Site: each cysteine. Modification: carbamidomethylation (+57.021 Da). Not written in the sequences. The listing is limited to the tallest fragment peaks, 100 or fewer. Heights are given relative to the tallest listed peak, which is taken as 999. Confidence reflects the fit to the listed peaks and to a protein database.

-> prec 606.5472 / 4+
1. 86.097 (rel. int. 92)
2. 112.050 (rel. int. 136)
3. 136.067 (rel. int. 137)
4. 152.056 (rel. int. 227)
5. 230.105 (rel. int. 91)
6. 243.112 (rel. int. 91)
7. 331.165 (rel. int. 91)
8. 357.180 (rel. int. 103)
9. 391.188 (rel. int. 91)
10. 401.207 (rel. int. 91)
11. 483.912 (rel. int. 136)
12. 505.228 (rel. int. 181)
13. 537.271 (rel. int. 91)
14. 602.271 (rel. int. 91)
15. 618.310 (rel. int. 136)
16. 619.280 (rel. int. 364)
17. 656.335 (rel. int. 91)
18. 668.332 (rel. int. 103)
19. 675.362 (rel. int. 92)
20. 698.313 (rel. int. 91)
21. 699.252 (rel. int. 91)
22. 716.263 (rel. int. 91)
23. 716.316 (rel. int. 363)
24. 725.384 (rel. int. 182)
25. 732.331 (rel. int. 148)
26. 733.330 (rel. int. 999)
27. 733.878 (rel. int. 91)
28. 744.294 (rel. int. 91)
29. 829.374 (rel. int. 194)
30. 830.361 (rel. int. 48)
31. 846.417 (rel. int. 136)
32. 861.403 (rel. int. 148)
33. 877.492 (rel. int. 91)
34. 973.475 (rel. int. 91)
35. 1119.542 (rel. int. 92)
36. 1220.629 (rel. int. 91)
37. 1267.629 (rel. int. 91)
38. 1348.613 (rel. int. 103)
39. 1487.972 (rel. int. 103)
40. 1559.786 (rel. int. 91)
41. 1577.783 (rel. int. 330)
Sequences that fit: {"TQTQLQQQHLENQINNNSQ(+0.98)R": "doubtful, 30%", "TQTQLQQQHLENQINN(+0.98)NSQR": "doubtful, 20%", "TQTQLQQQHLENQINNN(+0.98)SQR": "doubtful, 20%", "TQTQLQQQHLENQIN(+0.98)NNSQR": "doubtful, 20%"}
The fragments leave the site open.
Protein match: Uncharacterized protein YhhA (yhhA, P0ADX7)
Protein positions: 60-79
Precursor neutral mass: 2422.160 Da
Matched peaks, assuming the first:
y3: 391.188
y4: 505.228
y5: 619.280
y6: 733.330
y7: 846.417
b3: 331.165
b11++: 668.332
b13: 1577.783
y7-NH3: 829.374
b13-H2O: 1559.786
int. NQ: 243.112
int. LEN: 357.180
immonium L/I: 86.097

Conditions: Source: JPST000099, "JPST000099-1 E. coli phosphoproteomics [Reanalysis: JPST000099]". organism=Escherichia coli. Peptides were produced with trypsin as the protease. Recorded on TripleTOF 5600.